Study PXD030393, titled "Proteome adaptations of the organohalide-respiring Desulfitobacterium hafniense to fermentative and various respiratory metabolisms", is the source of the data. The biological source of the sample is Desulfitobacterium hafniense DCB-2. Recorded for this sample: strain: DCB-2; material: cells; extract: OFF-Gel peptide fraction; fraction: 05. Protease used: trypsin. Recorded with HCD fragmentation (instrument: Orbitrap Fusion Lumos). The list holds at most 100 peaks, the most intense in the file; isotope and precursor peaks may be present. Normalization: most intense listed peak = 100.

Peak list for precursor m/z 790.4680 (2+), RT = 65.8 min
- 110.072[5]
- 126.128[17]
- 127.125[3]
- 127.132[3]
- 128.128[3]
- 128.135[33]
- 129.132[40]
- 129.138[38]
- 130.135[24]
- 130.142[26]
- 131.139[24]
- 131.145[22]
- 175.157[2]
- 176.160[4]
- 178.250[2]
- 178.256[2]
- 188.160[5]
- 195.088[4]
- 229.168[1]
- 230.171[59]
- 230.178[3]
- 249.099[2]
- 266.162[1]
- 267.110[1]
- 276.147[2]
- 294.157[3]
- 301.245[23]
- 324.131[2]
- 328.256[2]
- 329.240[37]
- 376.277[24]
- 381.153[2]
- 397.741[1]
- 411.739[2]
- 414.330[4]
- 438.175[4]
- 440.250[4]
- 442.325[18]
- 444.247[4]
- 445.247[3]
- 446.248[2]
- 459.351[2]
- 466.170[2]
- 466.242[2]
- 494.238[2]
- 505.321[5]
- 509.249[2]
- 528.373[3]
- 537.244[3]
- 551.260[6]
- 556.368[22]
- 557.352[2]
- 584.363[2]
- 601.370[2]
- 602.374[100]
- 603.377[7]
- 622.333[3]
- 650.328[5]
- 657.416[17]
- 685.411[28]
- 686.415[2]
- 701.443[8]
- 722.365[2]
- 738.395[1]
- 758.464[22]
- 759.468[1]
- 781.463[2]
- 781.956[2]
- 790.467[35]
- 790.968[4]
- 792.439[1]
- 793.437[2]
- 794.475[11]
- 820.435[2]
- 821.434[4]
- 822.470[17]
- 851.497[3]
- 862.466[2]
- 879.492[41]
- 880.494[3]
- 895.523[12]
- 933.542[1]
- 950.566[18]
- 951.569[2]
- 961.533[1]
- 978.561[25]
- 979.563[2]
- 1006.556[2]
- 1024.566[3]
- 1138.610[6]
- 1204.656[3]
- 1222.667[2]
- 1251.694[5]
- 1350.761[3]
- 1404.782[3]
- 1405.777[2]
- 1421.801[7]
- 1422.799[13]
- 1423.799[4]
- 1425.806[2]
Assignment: [TMT6plex]-VINEHGVPEK[TMT6plex] (99%)
Chemical formula: C65[13C]8H120N16[15N]2O20 | Precursor error: +5.0 ppm | Cleavages seen: 9 of 9
Peak labels: 376.277 y1, 505.321 y2, 602.374 y3, 701.443 y4, 758.464 y5, 895.523 y6, 1024.566 y7, 1138.610 y8, 1251.694 y9, 329.240 b1, 442.325 b2, 556.368 b3, 685.411 b4, 822.470 b5, 411.739 b5^2, 879.492 b6, 440.250 b6^2, 978.561 b7, 1204.656 b9, 584.363 y3-H2O, 1006.556 y7-H2O, 862.466 b6-NH3, 961.533 b7-NH3, 301.245 a1, 414.330 a2, 528.373 a3, 657.416 a4, 794.475 a5, 851.497 a6, 950.566 a7, 781.463 parent-H2O^2, 781.956 parent-NH3^2, 790.467 parent^2, 195.088 int(HG), 249.099 int(EH-H2O), 267.110 int(EH), 294.157 int(HGV), 324.131 int(EHG), 381.153 int(NEH), 438.175 int(NEHG), 494.238 int(INEH), 110.072 Imm-H, 230.171 cleaved tag, 126.128 tag reporter, 127.125 tag reporter, 127.132 tag reporter, 128.128 tag reporter, 128.135 tag reporter, 129.132 tag reporter, 129.138 tag reporter, 130.135 tag reporter, 130.142 tag reporter, 131.139 tag reporter, 131.145 tag reporter, 603.377 y3 iso1, 686.415 b4 iso1, 759.468 y5 iso1, 790.968 parent^2 iso1, 880.494 b6 iso1, 951.569 a7 iso1, 979.563 b7 iso1